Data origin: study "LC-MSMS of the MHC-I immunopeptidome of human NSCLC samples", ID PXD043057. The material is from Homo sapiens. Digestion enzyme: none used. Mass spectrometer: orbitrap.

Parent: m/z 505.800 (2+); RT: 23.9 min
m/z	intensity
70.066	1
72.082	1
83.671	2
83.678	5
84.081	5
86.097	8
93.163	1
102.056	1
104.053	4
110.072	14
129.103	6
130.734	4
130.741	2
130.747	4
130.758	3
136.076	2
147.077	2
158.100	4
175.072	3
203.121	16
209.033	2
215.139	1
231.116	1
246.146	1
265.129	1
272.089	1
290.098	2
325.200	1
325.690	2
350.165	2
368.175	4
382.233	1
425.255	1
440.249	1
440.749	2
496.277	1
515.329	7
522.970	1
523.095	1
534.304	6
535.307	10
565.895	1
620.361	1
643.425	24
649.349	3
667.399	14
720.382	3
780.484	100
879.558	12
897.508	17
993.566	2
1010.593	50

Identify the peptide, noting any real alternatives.
MVHKRINL
Confidence in the match: 0.99

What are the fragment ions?
ion	m/z
y6	780.484
prec	1010.593
y5	643.425
a2	203.121
imm. H	110.072
y7	879.558
imm. L/I	86.097
y4	515.329
imm. K-NH3	84.081
b3	368.175
imm. M	104.053
b3-H2O	350.165
y2	246.146
imm. V	72.082
b7++	440.249
y6-NH3++	382.233
b4	496.277
b2	231.116

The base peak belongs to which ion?
The annotation at m/z 780.484 is y6, which stands for the last 6 residues (HKRINL), charge 1+.